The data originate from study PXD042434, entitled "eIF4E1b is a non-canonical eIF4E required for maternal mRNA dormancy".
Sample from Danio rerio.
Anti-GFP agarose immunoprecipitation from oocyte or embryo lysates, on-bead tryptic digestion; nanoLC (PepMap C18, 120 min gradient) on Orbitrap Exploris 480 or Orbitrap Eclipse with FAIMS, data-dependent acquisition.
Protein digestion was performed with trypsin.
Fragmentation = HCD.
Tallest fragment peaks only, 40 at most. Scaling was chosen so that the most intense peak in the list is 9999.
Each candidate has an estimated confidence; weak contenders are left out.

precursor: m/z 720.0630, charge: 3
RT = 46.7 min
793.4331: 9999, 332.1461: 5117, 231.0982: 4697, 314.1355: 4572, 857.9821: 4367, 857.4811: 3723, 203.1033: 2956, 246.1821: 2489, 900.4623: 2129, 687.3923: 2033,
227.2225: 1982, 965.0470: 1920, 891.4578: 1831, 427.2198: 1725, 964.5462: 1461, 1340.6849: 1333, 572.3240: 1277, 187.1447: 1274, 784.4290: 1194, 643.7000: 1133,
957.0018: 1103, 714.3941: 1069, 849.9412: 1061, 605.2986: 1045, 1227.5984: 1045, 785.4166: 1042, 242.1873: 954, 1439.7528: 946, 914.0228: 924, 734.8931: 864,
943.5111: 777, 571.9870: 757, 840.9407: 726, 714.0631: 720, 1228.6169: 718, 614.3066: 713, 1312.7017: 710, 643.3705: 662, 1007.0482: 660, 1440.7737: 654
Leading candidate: TETIKPDSQSRPSGLTTLVK, probable
Theoretical neutral mass: 2157.1641 Da; Backbone bonds with an ion: 9 of 19; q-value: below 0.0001; Protein match: Caprin-2 (caprin2, Q5RJ80); Location: 269-288; Protein's organism: Danio rerio; Order taken from the database: T1-E2, P6-D7, S8-P12, S13-T16, V19-K20
Interpreted peaks: 793.4331 [y15++], 332.1461 [b3+], 231.0982 [b2+], 314.1355 [b3-H2O+], 857.9821 [y16++ isotope], 857.4811 [y16++], 203.1033 [a2+], 246.1821 [y2+], 900.4623 [b17++], 687.3923 [y13++], 965.0470 [y18++ isotope], 891.4578 [b17-H2O++], 427.2198 [b4-H2O+], 964.5462 [y18++], 1340.6849 [b12+], 784.4290 [y15-H2O++], 643.7000 [y18+++ isotope], 957.0018 [b18++], 714.3941 [parent-NH3+++], 849.9412 [b16++], 242.1873 [int IK], 914.0228 [y17++], 840.9407 [b16-H2O++], 714.0631 [parent-H2O+++], 643.3705 [y18+++]